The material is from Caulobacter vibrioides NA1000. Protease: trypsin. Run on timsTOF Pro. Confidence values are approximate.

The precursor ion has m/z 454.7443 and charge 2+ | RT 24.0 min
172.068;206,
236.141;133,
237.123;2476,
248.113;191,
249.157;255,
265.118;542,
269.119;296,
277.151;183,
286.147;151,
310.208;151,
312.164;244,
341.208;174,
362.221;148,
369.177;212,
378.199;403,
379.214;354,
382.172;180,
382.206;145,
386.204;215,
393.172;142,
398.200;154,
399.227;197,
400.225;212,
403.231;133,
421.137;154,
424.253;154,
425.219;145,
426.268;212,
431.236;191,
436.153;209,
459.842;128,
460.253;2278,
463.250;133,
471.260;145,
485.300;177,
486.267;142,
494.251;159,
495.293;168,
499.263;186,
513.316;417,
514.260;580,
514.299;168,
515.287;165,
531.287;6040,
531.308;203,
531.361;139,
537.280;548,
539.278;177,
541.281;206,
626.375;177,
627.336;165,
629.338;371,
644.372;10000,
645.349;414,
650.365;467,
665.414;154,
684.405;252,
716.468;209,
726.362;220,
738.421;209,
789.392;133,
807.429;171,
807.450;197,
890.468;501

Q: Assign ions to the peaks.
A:
  403.231 y_3 +VER
  460.253 y_4 +G
  531.287 y_5 +A
  644.372 y_6 +L
  807.429 y_7 +Y
  265.118 b_2 +TY
  378.199 b_3 +L
  286.147 y_2-H2O
  386.204 y_3-NH3
  514.260 y_5-NH3
  237.123 a_2

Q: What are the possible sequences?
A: TYLAGVER
How sure: 0.99

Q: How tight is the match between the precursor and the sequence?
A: Theory gives m/z 454.7454; the error is then -2.5 ppm.

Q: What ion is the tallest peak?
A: Assignment for m/z 644.372: y_6, i.e. the last 6 residues (LAGVER), charge 1+.

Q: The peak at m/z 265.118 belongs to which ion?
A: The peak at m/z 265.118 is b_2: the first 2 residues (TY), charge 1+.

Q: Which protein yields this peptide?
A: Guanine deaminase (CCNA_02699, A0A0H3CCV3), residues 418 to 425.